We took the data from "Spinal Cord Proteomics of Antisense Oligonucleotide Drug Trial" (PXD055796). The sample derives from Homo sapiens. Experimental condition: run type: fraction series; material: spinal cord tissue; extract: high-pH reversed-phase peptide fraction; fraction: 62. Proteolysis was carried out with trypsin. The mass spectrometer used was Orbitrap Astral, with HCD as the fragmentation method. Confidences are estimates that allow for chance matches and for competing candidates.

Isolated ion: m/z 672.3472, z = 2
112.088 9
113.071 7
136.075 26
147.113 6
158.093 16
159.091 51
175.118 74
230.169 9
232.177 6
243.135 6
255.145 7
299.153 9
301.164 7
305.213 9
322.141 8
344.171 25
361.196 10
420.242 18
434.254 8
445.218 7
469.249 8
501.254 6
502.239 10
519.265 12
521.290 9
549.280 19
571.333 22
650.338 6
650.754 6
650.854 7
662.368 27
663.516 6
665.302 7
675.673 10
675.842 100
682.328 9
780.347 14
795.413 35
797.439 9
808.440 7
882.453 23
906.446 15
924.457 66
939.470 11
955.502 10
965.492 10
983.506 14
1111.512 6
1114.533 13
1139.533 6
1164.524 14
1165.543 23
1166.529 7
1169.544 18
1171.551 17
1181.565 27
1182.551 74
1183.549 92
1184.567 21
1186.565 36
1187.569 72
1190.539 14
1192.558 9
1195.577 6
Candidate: (tmtpro)-DELYGTWR (prob. 99%)
Chemical formula: C55[13C]7H91N13[15N]2O18; Error: -3.2 ppm; Explained intensity: 42%; Cleavages seen: 7 of 7; Protein: Large ribosomal subunit protein uL4 (RPL4, P36578); Protein's organism: Homo sapiens; Observed mass: 1342.680 Da
Marked peaks:
112.088 9 Imm-R-NH3
113.071 7 unassigned
136.075 26 Imm-Y
147.113 6 unassigned
158.093 16 y1-NH3+
159.091 51 Imm-W
175.118 74 y1+
230.169 9 unassigned
232.177 6 unassigned
243.135 6 unassigned
255.145 7 unassigned
299.153 9 unassigned
301.164 7 unassigned
305.213 9 cleaved tag
322.141 8 int(YGT)
344.171 25 y2-NH3+
361.196 10 y2+
420.242 18 b1+
434.254 8 unassigned
445.218 7 y3-NH3+
469.249 8 unassigned
501.254 6 y4-H2O+
502.239 10 y4-NH3+
519.265 12 y4+
521.290 9 a2+
549.280 19 b2+
571.333 22 unassigned
650.338 6 unassigned
650.754 6 unassigned
650.854 7 unassigned
662.368 27 b3+
663.516 6 unassigned
665.302 7 y5-NH3+
675.673 10 unassigned
675.842 100 unassigned
682.328 9 y5+
780.347 14 unassigned
795.413 35 y6+
797.439 9 unassigned
808.440 7 unassigned
882.453 23 b5+
906.446 15 y7-H2O+
924.457 66 y7+
939.470 11 unassigned
955.502 10 a6+
965.492 10 b6-H2O+
983.506 14 b6+
1111.512 6 unassigned
1114.533 13 unassigned
1139.533 6 unassigned
1164.524 14 unassigned
1165.543 23 unassigned
1166.529 7 unassigned
1169.544 18 unassigned
1171.551 17 unassigned
1181.565 27 unassigned
1182.551 74 unassigned
1183.549 92 unassigned
1184.567 21 unassigned
1186.565 36 unassigned
1187.569 72 unassigned
1190.539 14 unassigned
1192.558 9 unassigned
1195.577 6 unassigned